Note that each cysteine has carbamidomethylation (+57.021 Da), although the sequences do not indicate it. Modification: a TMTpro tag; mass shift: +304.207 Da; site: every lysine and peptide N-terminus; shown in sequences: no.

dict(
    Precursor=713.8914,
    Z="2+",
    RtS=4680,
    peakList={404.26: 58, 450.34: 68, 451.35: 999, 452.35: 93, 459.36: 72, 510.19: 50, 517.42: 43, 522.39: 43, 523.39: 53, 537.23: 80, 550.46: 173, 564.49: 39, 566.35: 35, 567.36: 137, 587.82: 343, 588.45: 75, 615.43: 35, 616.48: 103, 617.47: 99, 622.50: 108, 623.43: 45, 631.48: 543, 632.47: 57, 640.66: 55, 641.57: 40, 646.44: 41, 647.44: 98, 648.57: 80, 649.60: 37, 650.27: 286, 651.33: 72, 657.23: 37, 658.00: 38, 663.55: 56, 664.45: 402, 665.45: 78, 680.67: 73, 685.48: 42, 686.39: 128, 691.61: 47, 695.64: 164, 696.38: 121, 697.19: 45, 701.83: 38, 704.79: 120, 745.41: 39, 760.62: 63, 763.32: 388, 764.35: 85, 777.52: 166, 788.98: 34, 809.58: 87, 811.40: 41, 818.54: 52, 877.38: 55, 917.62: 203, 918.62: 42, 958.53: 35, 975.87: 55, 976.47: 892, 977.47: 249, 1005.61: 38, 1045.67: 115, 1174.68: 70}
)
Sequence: VIVSDVQESF (90%)
Modified residues: only the fixed ones
Monoisotopic mass: 1425.7676 Da
Bond coverage: 7 of 9
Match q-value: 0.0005
From protein: Splicing factor 3B subunit 3 (SF3B3, Q15393)
Residues: 1000-1009
Protein's organism: Homo sapiens
Termini: one end was not made by the enzyme
Assigned peaks:
404.26  b1
510.19  y4
517.42  b2
588.45  a3
616.48  b3
685.48  b4-H2O
704.79  precursor-H2O²⁺
811.40  y7
818.54  b5
917.62  b6
918.62  b6+i
1005.61  y9-H2O
1045.67  b7
1174.68  b8

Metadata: Source species: Homo sapiens. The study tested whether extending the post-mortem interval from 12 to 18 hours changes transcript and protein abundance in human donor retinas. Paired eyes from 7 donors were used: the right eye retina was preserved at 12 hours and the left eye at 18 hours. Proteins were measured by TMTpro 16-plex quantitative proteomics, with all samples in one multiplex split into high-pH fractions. Sample conditions: material: retina (macular punch inferior to fovea); mixed in multiplex: post-mortem interval 12 h and 18 h, 7 donors; fraction: high pH fraction 21% acetonitrile. The peptides result from digestion with trypsin. How were the spectra acquired? On Orbitrap Eclipse, using CID. Expect fragment mass errors of up to 0.5 m/z.